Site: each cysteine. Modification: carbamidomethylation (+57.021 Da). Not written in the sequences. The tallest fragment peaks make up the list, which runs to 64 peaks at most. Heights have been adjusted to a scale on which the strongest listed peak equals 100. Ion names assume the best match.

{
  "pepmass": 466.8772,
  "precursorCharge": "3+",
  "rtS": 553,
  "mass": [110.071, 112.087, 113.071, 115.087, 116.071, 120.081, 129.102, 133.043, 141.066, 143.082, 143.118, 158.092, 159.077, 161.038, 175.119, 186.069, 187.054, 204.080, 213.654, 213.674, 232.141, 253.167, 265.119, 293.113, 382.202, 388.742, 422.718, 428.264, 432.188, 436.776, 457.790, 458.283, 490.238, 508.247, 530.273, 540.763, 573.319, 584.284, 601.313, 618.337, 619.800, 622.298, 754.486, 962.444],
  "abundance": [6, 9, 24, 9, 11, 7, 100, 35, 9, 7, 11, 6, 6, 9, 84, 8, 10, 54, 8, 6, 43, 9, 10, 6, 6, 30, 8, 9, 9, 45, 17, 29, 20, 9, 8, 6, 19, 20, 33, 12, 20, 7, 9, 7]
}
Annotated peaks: y1 +R (175.12), y2 +G (232.14), y4 +FE (508.25), y5 +N (622.30), y8^2 +SNR (490.24), y9^2 +T (540.76), y10^2 +S (584.28), y11^2 +A (619.80), y1-17 (158.09), y8-17 (962.44), a1 (133.04), a2 (204.08), R-17 immonium (112.09), F immonium (120.08)
Assignment: CASTSNRNFEGR (0.99)
Modifications: only the fixed ones
Chemical formula: C54H87N21O21S
Calculated monoisotopic mass: 1397.6106 Da
Precursor mass error: -0.6 ppm
Matched intensity: 41%
Backbone bonds with an ion: 8 of 11
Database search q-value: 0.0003
Order taken from the database: S5-R7, F9-E10

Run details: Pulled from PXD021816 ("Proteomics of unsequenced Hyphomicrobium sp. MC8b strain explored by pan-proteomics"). This one is from Hyphomicrobium sp. MC8b. Conditions of this sample: strain: MC8b; material: cells; medium: mineral minimal medium; time: exponential phase; genome: PRJEB40967. Proteins were subjected to digestion with trypsin. Acquisition instrument: Q Exactive HF.